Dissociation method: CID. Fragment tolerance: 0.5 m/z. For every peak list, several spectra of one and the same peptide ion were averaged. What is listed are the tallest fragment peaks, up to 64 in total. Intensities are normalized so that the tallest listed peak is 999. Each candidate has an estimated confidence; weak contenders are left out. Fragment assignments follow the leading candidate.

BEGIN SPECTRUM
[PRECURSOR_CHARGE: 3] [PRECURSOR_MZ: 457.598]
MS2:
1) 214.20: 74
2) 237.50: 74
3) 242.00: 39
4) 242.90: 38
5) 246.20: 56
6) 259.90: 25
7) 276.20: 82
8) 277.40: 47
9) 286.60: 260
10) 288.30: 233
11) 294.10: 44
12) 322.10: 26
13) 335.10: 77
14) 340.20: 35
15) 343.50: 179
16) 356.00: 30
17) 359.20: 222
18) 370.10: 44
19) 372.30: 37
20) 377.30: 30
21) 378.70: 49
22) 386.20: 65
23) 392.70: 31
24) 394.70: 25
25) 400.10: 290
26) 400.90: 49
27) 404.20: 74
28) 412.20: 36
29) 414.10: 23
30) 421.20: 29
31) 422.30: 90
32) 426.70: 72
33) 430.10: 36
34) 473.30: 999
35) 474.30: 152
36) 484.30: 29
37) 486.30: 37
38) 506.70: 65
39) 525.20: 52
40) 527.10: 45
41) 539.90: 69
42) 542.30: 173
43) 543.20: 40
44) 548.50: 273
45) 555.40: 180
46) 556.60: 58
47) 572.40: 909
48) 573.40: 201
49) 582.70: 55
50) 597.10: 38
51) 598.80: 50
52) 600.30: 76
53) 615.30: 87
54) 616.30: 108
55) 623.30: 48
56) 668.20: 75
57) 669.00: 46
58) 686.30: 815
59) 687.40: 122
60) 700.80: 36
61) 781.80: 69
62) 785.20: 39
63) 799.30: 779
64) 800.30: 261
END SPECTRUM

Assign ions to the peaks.
b2	276.20
y5++	286.60
y2	288.30
y6++ or b6++	343.50
y3	359.20
y7++	378.70
b7++	400.10
y4	473.30
y4 isotope	474.30
b4	486.30
b10++	542.30
y10++	548.50
y5-NH3	555.40
y5-NH3 isotope	556.60
y5	572.40
y5 isotope	573.40
b5	615.30
b6	686.30
b6 isotope	687.40
b7	799.30
b7 isotope	800.30

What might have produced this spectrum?
FQPLEAIVNALR (99%)

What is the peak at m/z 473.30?
The peak at m/z 473.30 belongs to y4, i.e. the last 4 residues (NALR), charge 1+.

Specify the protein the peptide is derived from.
La protein homolog (sla1, P87058), residues 111 to 122.